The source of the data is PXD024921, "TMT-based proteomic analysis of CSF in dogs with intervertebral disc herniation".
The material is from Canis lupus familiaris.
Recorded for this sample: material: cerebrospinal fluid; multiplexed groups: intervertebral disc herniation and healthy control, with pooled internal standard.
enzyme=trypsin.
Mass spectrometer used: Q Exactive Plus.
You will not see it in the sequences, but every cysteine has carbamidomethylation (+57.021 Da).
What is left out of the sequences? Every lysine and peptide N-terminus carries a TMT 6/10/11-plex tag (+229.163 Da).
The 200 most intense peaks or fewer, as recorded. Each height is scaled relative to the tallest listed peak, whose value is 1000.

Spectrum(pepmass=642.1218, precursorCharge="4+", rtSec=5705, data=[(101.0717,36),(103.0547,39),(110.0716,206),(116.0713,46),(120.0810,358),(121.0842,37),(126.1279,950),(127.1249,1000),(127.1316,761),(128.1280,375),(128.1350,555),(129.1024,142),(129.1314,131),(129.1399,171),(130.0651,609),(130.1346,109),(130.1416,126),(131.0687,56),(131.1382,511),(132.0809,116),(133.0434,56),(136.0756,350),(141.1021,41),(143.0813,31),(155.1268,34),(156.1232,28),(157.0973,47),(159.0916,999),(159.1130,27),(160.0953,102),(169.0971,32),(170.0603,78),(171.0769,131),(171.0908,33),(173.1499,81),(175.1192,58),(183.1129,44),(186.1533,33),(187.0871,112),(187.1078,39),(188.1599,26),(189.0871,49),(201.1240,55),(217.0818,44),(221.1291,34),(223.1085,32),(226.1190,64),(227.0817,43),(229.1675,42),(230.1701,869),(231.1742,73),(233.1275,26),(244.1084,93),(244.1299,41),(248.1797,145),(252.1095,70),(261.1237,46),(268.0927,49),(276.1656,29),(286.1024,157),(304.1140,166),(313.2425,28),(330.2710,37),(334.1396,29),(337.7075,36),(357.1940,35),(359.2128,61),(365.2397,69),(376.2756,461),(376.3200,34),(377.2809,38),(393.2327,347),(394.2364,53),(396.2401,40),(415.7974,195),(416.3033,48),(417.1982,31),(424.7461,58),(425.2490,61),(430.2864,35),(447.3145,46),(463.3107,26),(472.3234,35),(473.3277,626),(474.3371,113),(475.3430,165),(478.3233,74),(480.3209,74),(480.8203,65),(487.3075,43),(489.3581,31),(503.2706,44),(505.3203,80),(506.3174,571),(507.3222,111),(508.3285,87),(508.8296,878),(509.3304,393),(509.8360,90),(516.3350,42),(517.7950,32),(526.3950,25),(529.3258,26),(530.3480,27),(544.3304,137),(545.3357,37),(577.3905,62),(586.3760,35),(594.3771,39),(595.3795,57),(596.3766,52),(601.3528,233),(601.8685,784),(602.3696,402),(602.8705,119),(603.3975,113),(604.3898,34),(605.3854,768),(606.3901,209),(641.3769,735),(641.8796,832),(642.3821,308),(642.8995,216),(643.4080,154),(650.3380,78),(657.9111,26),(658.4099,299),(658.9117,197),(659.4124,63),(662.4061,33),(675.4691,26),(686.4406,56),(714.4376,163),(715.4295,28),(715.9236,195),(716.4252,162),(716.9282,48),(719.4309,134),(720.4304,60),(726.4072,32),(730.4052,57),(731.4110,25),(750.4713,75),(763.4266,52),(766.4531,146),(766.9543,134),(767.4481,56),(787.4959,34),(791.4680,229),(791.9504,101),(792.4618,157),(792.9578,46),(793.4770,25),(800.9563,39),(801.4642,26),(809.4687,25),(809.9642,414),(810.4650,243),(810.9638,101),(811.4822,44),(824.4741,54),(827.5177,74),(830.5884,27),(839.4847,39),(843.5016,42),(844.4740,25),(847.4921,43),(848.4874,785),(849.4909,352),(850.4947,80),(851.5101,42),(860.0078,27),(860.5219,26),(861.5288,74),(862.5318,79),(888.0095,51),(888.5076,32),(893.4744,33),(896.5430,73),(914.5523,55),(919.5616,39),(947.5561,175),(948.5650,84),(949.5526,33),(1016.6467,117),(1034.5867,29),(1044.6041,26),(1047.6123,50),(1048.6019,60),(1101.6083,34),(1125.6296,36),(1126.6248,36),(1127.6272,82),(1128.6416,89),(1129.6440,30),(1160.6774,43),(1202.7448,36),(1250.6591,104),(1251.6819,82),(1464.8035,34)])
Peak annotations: 376.2756 y1, 473.3277 y2, 830.5884 y3, 415.7974 y3^2, 480.3209 y4^2, 1016.6467 y5, 508.8296 y5^2, 601.8685 y6^2, 658.4099 y7^2, 715.9236 y8^2, 766.4531 y9^2, 809.9642 y10^2, 888.0095 y12^2, 393.2327 b1, 506.3174 b2, 605.3854 b3, 791.4680 b4, 848.4874 b5, 947.5561 b6, 1034.5867 b7, 1250.6591 b9, 800.9563 y10-H2O^2, 365.2397 a1, 478.3233 a2, 577.3905 a3, 919.5616 a6, 129.1024 int(GV-CO), 157.0973 int(GV), 159.1130 int(VS-CO), 169.0971 int(VS-H2O), 171.0769 int(ST-H2O), 187.1078 int(VS), 189.0871 int(ST), 217.0818 int(TD), 226.1190 int(GVS-H2O), 244.1084 int(WG), 244.1299 int(GVS), 286.1024 int(STD-H2O), 304.1140 int(STD), 357.1940 int(LWG), 417.1982 int(STDL), 487.3075 int(EK), 544.3304 int(GEK), 730.4052 int(WGEK), 136.0756 Imm-Y, 159.0916 Imm-W, 230.1701 tag ion, 126.1279 reporter ion, 127.1249 reporter ion, 127.1316 reporter ion, 128.1280 reporter ion, 128.1350 reporter ion, 129.1314 reporter ion, 129.1399 reporter ion, 130.1346 reporter ion, 130.1416 reporter ion, 131.1382 reporter ion, 160.0953 Imm-W iso1, 231.1742 tag ion iso1, 377.2809 y1 iso1, 394.2364 b1 iso1, 416.3033 y3^2 iso1, 480.8203 y4^2 iso1, 507.3222 b2 iso1, 509.3304 y5^2 iso1, 509.8360 y5^2 iso2, 545.3357 int(GEK) iso1, 602.3696 y6^2 iso1, 602.8705 y6^2 iso2, 606.3901 b3 iso1, 658.9117 y7^2 iso1, 659.4124 y7^2 iso2, 716.4252 y8^2 iso1, 716.9282 y8^2 iso2, 731.4110 int(WGEK) iso1, 766.9543 y9^2 iso1, 801.4642 y10-H2O^2 iso1, 810.4650 y10^2 iso1, 810.9638 y10^2 iso2, 849.4909 b5 iso1, 850.4947 b5 iso2, 888.5076 y12^2 iso1, 948.5650 b6 iso1
Leading candidate: YLVWGVSTDLWGEKPK
Posterior probability: 0.99
Mods: only the fixed ones; Formula: C114[13C]12H192N23[15N]3O30; Calculated mass: 2564.4611 Da; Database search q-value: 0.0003; Protein: Complement C3 (C3, A0A8C0NYP3); Protein positions: 1652-1667; Taxon: Canis lupus; Precursor neutral mass: 2564.458 Da